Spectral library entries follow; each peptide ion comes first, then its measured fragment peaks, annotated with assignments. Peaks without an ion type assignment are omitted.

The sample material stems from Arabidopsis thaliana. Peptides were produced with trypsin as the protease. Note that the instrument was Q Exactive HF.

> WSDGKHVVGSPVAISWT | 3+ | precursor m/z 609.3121
159.092 → 100 = immonium W
169.134 → 12 = internal-PV-CO
183.114 → 3 = internal-IS-H2O
197.129 → 7 = internal-PV
201.124 → 3 = internal-IS
246.124 → 14 = a2
254.150 → 4 = internal-AIS-H2O
268.165 → 6 = internal-PVA
272.162 → 3 = internal-AIS
274.119 → 17 = b2
288.134 → 3 = y2-H2O
306.146 → 9 = y2
375.169 → 5 = y3-H2O
446.717 → 2 = b8-NH3++
518.254 → 2 = b10-H2O++
518.755 → 3 = b10-NH3++
527.259 → 5 = b10++
566.779 → 2 = b11-H2O++
575.786 → 5 = b11++
616.807 → 3 = b12-NH3++
625.321 → 12 = b12++
651.834 → 2 = b13-H2O++
652.335 → 4 = b13-NH3++
660.840 → 16 = b13++
693.309 → 2 = b6-H2O
751.890 → 3 = b15-H2O++
810.396 → 4 = b7
909.457 → 6 = b8
1036.495 → 2 = b10-NH3
1053.522 → 8 = b10
1249.631 → 3 = b12
1320.668 → 5 = b13
Confidence: high